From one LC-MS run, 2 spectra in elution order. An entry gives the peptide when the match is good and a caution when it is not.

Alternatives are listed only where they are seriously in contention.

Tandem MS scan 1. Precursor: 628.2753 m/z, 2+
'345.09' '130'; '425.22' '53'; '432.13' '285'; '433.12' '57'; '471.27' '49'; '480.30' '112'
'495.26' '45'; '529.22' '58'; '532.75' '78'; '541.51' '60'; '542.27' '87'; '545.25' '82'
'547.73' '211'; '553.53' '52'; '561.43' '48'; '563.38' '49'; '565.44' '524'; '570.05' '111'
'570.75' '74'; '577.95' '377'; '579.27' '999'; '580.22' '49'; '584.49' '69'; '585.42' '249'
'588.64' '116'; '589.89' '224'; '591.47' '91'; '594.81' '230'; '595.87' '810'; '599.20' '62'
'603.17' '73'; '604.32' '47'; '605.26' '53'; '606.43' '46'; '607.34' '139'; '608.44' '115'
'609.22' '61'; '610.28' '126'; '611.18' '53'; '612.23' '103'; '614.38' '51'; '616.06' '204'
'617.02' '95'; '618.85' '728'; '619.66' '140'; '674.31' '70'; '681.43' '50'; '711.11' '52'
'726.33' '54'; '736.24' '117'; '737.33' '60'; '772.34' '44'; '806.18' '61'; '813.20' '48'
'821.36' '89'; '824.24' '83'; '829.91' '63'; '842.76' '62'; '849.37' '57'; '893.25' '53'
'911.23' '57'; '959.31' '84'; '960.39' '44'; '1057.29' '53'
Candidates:
#1 TPS[Phospho]SEEISPTK - 45%
#2 TPSS[Phospho]EEISPTK - 35%
#3 another sequence or form - 20%
The fragments leave the site open.
Assigned peaks under the best match: 345.09: y3; 425.22: a4; 432.13: y4; 433.12: y4 M+1; 480.30: y9-H3PO4++; 545.25: y5; 577.95: y10++; 579.27: parent-H3PO4++; 618.85: parent-H2O++; 674.31: y6; 711.11: b6; 726.33: b7-H3PO4; 806.18: b7-H2O; 813.20: b8-H3PO4; 824.24: b7; 893.25: b8-H2O; 911.23: b8; 959.31: y9-H3PO4; 960.39: y9-H3PO4 M+1

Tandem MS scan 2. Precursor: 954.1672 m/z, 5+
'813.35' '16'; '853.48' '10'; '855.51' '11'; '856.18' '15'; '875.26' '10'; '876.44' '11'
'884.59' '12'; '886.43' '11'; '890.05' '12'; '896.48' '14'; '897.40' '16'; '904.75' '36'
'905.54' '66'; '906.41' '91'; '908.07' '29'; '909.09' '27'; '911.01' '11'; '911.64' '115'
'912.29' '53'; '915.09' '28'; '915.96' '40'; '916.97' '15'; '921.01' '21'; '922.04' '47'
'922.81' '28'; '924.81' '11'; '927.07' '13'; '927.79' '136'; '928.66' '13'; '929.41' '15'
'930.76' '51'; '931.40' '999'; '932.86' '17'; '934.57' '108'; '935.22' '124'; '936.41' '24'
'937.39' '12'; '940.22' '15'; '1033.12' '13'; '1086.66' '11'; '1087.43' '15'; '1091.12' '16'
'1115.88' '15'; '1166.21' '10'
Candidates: no peptide assigned

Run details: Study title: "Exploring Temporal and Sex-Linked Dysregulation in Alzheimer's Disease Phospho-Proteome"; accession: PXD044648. Organism(s): Mus musculus. The digest was prepared with trypsin. Spectra were acquired by CID fragmentation; the instrument was LTQ Orbitrap Elite. MS2 resolution: low (0.5 m/z tolerance).